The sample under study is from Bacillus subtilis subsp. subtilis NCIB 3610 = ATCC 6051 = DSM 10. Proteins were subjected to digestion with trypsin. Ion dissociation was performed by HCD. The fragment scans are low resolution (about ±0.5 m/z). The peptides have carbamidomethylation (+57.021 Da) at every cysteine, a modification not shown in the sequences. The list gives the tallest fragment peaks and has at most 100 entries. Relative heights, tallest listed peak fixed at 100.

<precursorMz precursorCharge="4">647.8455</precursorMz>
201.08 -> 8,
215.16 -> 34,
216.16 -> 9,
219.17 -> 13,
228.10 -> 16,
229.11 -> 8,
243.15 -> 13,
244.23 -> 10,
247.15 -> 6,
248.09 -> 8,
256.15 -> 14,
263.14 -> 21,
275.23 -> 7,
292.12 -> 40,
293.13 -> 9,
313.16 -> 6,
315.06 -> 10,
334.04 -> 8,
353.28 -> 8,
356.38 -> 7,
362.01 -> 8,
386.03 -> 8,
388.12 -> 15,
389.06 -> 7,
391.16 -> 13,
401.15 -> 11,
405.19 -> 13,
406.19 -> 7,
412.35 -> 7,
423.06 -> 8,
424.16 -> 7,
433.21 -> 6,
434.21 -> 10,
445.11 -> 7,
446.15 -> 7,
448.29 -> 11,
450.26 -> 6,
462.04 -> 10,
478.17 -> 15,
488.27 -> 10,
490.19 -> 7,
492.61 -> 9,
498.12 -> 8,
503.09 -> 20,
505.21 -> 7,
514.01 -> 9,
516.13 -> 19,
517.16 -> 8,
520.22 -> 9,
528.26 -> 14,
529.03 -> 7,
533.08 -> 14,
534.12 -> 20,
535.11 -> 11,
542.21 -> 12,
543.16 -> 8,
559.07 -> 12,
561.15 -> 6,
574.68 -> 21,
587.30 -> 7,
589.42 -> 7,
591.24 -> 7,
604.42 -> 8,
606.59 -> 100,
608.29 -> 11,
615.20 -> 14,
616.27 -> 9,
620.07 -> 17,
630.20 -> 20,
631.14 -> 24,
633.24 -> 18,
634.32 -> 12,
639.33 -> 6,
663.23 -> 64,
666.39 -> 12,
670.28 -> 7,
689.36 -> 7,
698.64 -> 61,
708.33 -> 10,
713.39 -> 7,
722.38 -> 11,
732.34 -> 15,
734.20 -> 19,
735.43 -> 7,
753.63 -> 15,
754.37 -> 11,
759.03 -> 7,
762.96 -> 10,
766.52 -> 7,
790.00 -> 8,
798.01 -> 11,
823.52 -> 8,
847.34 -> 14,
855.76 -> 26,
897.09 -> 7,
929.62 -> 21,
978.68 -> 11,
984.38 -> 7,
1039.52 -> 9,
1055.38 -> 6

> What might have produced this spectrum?
EIYQVVFDAQALGVAHIKPGM(+15.99)TGK
Match confidence: confident

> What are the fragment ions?
215.16 (a2), 243.15 (b2), 388.12 (b3-H2O), 516.13 (b4-H2O), 534.12 (b4), 606.59 (y12++), 615.20 (b5-H2O), 633.24 (b5), 663.23 (y13++), 698.64 (y14++), 732.34 (b6), 734.20 (y7), 798.01 (y16++), 847.34 (y8), 855.76 (y17++), 978.68 (y19++), 984.38 (y9), 1055.38 (y10)

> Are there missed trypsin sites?
There are none.

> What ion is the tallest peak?
m/z 606.59 is due to y12++, that is, the last 12 residues (GVAHIKPGMTGK), charge 2+.

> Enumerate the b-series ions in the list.
b2, b4, b5 and b6.